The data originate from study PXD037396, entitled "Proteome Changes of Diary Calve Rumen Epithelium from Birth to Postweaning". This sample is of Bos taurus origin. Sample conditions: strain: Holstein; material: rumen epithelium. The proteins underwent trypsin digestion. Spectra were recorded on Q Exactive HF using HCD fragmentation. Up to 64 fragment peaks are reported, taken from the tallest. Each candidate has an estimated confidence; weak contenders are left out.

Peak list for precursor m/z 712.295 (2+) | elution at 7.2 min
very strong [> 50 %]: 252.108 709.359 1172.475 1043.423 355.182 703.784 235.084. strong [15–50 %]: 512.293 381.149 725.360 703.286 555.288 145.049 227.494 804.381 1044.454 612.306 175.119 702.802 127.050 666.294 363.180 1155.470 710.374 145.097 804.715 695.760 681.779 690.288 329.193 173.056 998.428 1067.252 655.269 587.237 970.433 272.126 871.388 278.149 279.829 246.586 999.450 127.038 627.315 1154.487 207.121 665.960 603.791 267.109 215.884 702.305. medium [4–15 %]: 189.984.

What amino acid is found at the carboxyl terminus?
The residue is arginine (R).

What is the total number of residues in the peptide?
12 residues.

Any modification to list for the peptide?
No modification to report.

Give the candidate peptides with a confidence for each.
NHEGDEDDSHIR
How sure: almost certain

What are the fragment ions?
y1 (175.12); b2-NH3 (235.08); b2 (252.11); b3 (381.15); y4 (512.29); y5 (627.32); y11++ (655.27); precursor-H2O++ (703.29); precursor-NH3++ (703.78); y7 (871.39); y9 (1043.42); y10 (1172.48)

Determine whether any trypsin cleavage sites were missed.
None present.